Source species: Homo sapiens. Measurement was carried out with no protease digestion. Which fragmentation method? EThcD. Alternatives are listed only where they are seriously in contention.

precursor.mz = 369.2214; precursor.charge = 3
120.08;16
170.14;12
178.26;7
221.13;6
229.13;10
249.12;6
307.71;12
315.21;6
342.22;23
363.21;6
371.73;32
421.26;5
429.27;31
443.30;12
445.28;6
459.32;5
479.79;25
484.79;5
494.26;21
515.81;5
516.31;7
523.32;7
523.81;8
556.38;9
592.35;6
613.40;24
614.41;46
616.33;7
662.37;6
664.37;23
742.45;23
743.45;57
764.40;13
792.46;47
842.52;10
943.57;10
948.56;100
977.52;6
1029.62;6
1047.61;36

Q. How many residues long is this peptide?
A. Peptide length = 9 residues.

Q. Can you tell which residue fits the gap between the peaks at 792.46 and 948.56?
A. A difference of 156.10 is observed; it matches arginine (R), residue mass 156.10.

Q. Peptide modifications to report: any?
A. No, none.

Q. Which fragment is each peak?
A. 459.32 -> y3 | 429.27 -> y7²⁺ | 479.79 -> y8²⁺ | 443.30 -> z3 | 556.38 -> z4 | 613.40 -> z5 | 742.45 -> z6 | 371.73 -> z6²⁺ | 421.26 -> z7²⁺ | 249.12 -> b2 | 494.26 -> c4 | 664.37 -> c6 | 792.46 -> c7 | 948.56 -> c8 | 614.41 -> z5+H | 743.45 -> z6+H | 842.52 -> z7+H | 943.57 -> z8+H | 221.13 -> a2 | 363.21 -> p-H2O³⁺ | 120.08 -> imm(F)

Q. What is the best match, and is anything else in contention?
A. FTVEGIKRR
P(correct): 99%
Runners-up: none close